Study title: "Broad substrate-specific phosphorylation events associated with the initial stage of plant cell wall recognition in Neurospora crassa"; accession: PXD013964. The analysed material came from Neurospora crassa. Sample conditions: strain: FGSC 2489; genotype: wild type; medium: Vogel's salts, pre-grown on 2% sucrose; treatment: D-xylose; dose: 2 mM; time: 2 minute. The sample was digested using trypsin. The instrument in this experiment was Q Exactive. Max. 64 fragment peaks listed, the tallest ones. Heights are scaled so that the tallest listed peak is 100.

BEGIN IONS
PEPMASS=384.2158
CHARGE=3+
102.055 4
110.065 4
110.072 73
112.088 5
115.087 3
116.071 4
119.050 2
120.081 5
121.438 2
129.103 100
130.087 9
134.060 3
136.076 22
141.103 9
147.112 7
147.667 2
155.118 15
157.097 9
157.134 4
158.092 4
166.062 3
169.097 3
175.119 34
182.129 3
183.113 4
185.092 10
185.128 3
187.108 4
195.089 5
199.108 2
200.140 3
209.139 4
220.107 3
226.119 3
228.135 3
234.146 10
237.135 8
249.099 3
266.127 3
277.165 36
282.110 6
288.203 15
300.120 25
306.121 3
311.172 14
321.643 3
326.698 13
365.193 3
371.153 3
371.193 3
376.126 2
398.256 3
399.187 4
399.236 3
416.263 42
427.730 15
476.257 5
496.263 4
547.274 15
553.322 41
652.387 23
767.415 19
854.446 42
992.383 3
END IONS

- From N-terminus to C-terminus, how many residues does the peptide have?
  Number of residues: 10.

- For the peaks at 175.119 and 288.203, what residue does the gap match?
  Delta = 113.084; match: leucine or isoleucine (L/I) (residue mass 113.084).

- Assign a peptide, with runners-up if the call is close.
  KAPSDVHQLR
Conf.: 99%

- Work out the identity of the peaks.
  y1 175.119 | y2 288.203 | y3 416.263 | y4 553.322 | y4^2 277.165 | y5 652.387 | y5^2 326.698 | y6 767.415 | y7 854.446 | y7^2 427.730 | y8^2 476.257 | b2 200.140 | y1-NH3 158.092 | y3-NH3 399.236 | b2-H2O 182.129 | b2-NH3 183.113 | internal AP-CO 141.103 | internal PS-CO 157.097 | internal AP 169.097 | internal PS 185.092 | internal VH-CO 209.139 | internal VH 237.135 | internal HQ 266.127 | internal PSD-H2O 282.110 | internal PSD 300.120 | internal VHQ 365.193 | internal PSDV 399.187 | immonium H 110.072 | immonium R-NH3 112.088

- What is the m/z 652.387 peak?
  For m/z 652.387, the assignment is y5: the last 5 residues (VHQLR), charge 1+.

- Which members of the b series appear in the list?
  b2.

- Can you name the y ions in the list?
  y1, y2, y3, y4, y5, y6, y7 and y8.

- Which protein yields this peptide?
  Meiotically up-regulated 72 protein (NCU09079, V5IPY0), residues 538 to 547.